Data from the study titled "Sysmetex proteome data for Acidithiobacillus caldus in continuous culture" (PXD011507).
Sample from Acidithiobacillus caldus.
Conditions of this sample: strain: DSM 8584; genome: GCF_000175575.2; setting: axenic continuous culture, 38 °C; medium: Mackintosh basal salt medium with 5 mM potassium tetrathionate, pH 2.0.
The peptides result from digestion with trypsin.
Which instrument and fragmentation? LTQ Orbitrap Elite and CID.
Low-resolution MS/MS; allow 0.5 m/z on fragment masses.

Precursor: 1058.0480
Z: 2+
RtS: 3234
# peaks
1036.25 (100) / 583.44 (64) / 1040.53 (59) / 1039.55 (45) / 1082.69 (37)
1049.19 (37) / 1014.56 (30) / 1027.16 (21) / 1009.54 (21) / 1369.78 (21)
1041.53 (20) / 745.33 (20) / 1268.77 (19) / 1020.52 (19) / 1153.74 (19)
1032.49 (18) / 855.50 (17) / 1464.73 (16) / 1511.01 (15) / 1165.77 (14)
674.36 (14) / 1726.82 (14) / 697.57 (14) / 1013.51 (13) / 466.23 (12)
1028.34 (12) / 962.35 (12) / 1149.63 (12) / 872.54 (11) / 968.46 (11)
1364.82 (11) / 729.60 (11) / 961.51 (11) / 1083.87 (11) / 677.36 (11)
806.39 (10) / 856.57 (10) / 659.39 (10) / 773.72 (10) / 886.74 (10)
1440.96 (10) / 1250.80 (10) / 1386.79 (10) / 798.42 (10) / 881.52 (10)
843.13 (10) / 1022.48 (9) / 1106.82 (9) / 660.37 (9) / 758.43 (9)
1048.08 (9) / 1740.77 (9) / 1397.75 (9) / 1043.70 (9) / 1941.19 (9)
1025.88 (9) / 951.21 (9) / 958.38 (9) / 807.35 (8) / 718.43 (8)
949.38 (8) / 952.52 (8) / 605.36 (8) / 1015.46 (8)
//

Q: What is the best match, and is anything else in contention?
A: TLYTNELDRGAYISETLR, almost certain, 99%

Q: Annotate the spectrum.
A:
583.44 y10 2+
605.36 y5
697.57 y12 2+
718.43 y6
881.52 y7
951.21 y16 2+
952.52 y8
1009.54 y9
1049.19 prec-H2O 2+
1165.77 y10
1397.75 b12
1511.01 b13
1726.82 b15
1941.19 b17